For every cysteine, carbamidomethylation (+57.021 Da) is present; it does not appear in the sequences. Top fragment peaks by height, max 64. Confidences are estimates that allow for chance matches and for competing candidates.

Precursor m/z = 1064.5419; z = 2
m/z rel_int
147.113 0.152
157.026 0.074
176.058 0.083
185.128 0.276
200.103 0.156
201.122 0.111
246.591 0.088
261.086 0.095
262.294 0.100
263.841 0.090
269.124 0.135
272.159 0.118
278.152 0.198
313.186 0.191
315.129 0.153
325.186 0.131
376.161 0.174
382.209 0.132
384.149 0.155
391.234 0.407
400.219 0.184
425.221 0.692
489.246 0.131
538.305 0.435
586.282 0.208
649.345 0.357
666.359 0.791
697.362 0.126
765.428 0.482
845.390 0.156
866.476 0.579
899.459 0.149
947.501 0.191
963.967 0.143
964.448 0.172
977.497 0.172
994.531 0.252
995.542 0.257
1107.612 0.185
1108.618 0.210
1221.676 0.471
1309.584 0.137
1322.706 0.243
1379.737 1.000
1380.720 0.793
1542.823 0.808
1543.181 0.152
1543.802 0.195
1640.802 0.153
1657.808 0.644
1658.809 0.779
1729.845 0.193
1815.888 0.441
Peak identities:
- 1379.737: y12
- 666.359: y5
- 1658.809: y14 isotope
- 425.221: y3
- 1657.808: y14
- 866.476: y7
- 765.428: y6
- 1221.676: y10
- 1815.888: y16
- 538.305: y4
- 649.345: y5-NH3
- 185.128: b2
- 995.542: y8 isotope
- 994.531: y8
- 1322.706: y11
- 1108.618: y9 isotope
- 586.282: b6
- 278.152: y2
- 313.186: b3
- 1107.612: y9
- 400.219: b4
- 977.497: y8-NH3
- 200.103: int. AQ
- 1640.802: y14-NH3
- 147.113: y1
- 963.967: y17-NH3++
- 382.209: b4-H2O
- 201.122: int. TV
Best match: LAQSADYGTNLQTVQLFMK
Reliability: 99%
Mods: none
Formula: C94H150N24O30S
Error: +1.0 ppm
Backbone bonds with an ion: 17 of 18
Protein match: Spectrin beta chain, erythrocytic (SPTB, P11277)
Location: 1500-1518
Protein's organism: Homo sapiens
Measured neutral mass: 2127.069 Da
Stretches of unproven order: L1-A2

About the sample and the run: Organism: Homo sapiens. Sample conditions: material: peripheral blood mononuclear cell nuclear extract; treatment: none (nuclear proteome); extract: nuclear extract, FASP digest; method: label-free, SAX fractionation; fraction: SAX pH 6. Fragmentation | HCD.